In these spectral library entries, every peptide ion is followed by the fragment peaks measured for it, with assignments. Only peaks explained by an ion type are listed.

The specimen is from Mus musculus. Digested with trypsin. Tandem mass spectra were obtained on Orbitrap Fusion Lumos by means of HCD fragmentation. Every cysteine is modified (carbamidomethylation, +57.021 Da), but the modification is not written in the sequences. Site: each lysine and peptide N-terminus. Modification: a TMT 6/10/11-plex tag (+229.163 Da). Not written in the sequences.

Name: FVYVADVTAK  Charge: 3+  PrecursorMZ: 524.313
120.081	3	F immonium
136.076	12	Y immonium
145.097	4	int TA-CO
155.081	3	int TA-H2O
171.113	2	int VA
173.092	2	int TA
173.129	1	int VT-CO
187.071	3	int AD
201.123	4	int VT
230.170	24	whole tag
286.140	4	int VAD
349.244	5	a1
376.276	55	y1
377.239	22	b1
447.313	60	y2
476.307	51	b2
530.350	4	y3-H2O
548.361	74	y3
611.375	11	a3
629.418	2	y4-H2O
639.370	100	b3
647.429	8	y4
710.444	6	a4
738.439	44	b4
762.456	8	y5
809.476	13	b5
833.493	4	y6
924.502	75	b6
Probability: 0.99

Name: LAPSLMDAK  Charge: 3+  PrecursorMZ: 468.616
219.080	3	int MD-CO
230.170	47	whole tag
247.074	5	int MD
315.259	17	a1
343.254	47	b1
376.275	57	y1
386.296	10	a2
414.291	89	b2
447.313	77	y2
511.344	9	b3
544.329	6	y3-H2O
562.339	85	y3
570.381	30	a4
580.365	55	b4-H2O
598.376	100	b4
675.369	3	y4-H2O
683.464	40	a5
693.379	22	y4
693.449	10	b5-H2O
711.459	32	b5
Probability: 0.99

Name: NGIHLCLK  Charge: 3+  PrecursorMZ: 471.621
230.170	73	whole tag
326.193	22	b4++
344.213	13	b1
376.276	79	y1
401.235	56	b2
486.324	45	a3
489.360	33	y2
514.319	100	b3
623.383	8	a4
649.390	50	y3
651.378	14	b4
762.473	14	y4
Probability: 0.99